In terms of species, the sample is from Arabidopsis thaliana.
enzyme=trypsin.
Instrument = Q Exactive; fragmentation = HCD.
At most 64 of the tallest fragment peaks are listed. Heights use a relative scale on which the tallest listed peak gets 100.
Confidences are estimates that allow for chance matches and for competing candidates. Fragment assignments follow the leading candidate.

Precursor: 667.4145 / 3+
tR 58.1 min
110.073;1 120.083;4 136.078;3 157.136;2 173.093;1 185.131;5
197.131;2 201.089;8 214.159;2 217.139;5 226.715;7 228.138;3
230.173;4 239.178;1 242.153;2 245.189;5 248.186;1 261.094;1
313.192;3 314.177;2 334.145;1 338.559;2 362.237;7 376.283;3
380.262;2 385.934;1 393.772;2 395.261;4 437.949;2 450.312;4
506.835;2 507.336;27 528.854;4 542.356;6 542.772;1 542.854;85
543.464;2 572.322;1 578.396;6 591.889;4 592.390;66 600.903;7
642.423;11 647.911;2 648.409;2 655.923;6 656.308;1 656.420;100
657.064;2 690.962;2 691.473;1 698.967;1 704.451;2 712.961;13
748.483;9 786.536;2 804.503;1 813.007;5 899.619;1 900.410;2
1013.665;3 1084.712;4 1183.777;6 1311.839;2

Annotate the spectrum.
ion	m/z
internal-AL-CO	157.136
internal-AE-CO	173.093
internal-AL	185.131
internal-AE	201.089
internal-QI-CO	214.159
internal-LN	228.138
intact tag	230.173
internal-QI	242.153
y2+	245.189
internal-EM	261.094
internal-QIA	313.192
internal-IAE	314.177
b4++	393.772
b5++	450.312
b6++	507.336
b7++	542.854
b8++	592.390
b9-NH3++	647.911
b9-NH3++ 13C	648.409
b9++	656.420
b10-NH3++	704.451
b10++	712.961
b11++	748.483
b4+	786.536
b12++	813.007
b5+	899.619
b6+	1013.665
b7+	1084.712
b8+	1183.777
b9+	1311.839

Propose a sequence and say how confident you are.
* [+229.1629]-K[+229.1629]GAALNAVQIAEMLL (prob. 0.99)

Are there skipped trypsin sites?
The enzyme failed to cut after K1, giving a count of 1.

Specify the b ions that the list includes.
b4, b5, b6, b7, b8, b9, b10, b11 and b12.